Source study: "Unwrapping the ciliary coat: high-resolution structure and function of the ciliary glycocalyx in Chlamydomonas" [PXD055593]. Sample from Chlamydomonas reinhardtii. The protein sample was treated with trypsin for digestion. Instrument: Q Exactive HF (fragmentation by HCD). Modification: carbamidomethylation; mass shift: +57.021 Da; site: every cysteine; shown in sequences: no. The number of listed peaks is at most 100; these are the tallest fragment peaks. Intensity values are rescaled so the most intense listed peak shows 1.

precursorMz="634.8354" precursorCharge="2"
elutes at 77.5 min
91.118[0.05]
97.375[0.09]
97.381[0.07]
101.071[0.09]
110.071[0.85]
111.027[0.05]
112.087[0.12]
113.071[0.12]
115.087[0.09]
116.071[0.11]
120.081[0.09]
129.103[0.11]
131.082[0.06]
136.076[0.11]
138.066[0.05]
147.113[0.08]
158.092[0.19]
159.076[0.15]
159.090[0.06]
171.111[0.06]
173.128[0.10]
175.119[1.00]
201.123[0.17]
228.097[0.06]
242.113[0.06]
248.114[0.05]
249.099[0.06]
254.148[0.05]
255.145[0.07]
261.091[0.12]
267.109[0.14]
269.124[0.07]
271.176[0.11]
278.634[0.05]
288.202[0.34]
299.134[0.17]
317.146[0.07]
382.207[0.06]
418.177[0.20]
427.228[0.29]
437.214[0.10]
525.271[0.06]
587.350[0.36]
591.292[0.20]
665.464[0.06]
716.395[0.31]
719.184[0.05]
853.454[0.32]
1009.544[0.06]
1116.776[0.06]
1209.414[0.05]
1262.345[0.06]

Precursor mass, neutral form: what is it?
1267.656 Da. Working: subtract the proton mass 1.00728 from the m/z, then multiply by 2.

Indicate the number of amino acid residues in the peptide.
It contains 12 residues.

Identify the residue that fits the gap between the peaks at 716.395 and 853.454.
The separation is 137.059, consistent with histidine (H) at residue mass 137.059.

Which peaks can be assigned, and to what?
175.12 → y1
110.07 → Imm-H
587.35 → y5
288.20 → y2
853.45 → y7
716.40 → y6
427.23 → y7²⁺
158.09 → y1-NH3
299.13 → b4-H2O
159.08 → b2
267.11 → internal HE
112.09 → Imm-R-NH3
271.18 → y2-NH3
437.21 → internal VHEA
317.15 → b4
249.10 → internal HE-H2O
1009.54 → y9
242.11 → b3-H2O
131.08 → a2
171.11 → internal AV

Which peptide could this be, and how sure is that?
ASTGVHEAVELR 0.99

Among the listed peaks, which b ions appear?
b2 and b4.